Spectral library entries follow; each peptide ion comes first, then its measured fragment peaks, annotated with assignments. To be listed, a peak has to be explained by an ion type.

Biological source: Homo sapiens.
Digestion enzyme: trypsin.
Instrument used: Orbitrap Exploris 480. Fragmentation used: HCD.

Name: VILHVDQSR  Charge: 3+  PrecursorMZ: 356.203
110.071 94 immonium H
158.092 14 y1-17
175.118 68 y1
185.164 25 a2
285.488 31 y7^3
350.217 14 LHV internal
371.184 85 y6^2
390.207 26 y3
427.728 100 y7^2
505.234 35 y4
604.301 73 y5
741.354 25 y6
Certainty: very strong, 99%